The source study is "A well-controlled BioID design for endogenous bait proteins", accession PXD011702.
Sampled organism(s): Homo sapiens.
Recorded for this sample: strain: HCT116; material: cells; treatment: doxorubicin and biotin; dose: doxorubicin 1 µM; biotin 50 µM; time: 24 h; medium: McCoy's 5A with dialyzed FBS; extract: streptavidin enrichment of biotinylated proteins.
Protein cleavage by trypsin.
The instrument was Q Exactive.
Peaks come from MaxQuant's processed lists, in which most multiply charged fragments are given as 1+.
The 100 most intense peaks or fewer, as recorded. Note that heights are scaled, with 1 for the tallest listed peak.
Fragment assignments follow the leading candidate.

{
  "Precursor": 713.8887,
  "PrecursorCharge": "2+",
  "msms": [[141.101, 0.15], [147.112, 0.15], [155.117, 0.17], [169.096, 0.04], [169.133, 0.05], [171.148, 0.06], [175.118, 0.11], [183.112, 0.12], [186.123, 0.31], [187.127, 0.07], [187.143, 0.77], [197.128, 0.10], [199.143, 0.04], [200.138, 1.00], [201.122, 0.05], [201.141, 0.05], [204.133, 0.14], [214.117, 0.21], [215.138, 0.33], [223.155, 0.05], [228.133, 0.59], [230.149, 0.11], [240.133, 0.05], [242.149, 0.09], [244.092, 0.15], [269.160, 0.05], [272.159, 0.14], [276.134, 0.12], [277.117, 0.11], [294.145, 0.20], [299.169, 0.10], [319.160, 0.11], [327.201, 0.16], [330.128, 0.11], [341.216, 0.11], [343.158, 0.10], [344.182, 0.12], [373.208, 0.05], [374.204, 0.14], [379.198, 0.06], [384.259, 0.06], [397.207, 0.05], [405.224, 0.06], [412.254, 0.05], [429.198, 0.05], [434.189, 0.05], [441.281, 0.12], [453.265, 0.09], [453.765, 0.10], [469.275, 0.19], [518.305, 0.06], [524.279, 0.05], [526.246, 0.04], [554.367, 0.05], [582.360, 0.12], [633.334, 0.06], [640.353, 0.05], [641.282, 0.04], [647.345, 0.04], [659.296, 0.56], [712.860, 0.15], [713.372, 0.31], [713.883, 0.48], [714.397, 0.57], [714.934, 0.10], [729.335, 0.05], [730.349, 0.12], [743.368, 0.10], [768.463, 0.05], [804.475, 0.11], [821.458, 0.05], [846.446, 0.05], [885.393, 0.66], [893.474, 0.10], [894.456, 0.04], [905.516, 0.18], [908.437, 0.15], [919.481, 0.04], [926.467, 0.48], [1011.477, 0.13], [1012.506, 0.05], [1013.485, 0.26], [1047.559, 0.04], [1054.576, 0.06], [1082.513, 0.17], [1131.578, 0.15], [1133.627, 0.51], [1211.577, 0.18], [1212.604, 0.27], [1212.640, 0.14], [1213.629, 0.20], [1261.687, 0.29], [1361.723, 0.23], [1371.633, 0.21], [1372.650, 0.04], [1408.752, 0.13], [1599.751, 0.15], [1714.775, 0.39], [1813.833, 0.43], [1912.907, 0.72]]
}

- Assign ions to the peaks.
  y2 294.145, y6 730.349, y8 926.467, y9 1054.576, y11 1212.640, b2 215.138, b3 272.159, b4 373.208, b8 768.463, b9 905.516, b9²⁺ 453.265, b11 1133.627, b12 1261.687, y2-H2O 276.134, y2-NH3 277.117, b2-H2O 197.128, a2 187.143, precursor²⁺ 713.883, int TKP 327.201, int PVAH 405.224, int PVAHI 518.305, int PVAHID 633.334, b9²⁺+i 453.765

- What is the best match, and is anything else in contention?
  - TIGTKPVAHIDQF (0.99)